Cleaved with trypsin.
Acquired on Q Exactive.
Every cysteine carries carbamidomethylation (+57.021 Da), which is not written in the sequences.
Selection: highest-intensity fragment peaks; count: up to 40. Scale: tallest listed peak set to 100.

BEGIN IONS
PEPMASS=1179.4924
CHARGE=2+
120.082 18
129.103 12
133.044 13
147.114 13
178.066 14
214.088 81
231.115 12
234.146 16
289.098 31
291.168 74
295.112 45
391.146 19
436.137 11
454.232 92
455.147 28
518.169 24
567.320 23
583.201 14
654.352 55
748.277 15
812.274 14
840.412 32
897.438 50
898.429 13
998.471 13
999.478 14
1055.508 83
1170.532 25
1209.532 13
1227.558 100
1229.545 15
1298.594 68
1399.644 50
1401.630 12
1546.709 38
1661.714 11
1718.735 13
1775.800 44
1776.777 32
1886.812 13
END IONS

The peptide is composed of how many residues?
The peptide is 23 residues long.

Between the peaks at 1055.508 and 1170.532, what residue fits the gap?
It works out to 115.024, which fits asparagine (N) with deamidation (residue mass 115.027).

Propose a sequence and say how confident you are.
#1 FM(ox)CQGGDFTAGN(deam)GTGGESIYGSK (confidence 99%)

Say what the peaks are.
imm(F) (120.082), y1-H2O (129.103), imm(C(cam)) (133.044), y1 (147.114), b2-CH4SO (231.115), y2 (234.146), CQ internal (289.098), y3 (291.168), b2 (295.112), b3-CH4SO (391.146), M(ox)CQ internal (436.137), y4 (454.232), b3 (455.147), y5 (567.320), b4 (583.201), y6 (654.352), b7-CH4SO (748.277), b7 (812.274), y8 (840.412), y9 (897.438), y10 (998.471), y10 M+1 (999.478), y11 (1055.508), y12 (1170.532), y13-H2O (1209.532), y13 (1227.558), y14 (1298.594), y15 (1399.644), y16 (1546.709), y19 (1775.800), y20-NH3 (1886.812)

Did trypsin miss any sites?
Missed cleavages: none.

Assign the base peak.
The ion y13 gives the peak at m/z 1227.558; it corresponds to the last 13 residues (GNGTGGESIYGSK), charge 1+.

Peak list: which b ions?
b2, b3, b4 and b7.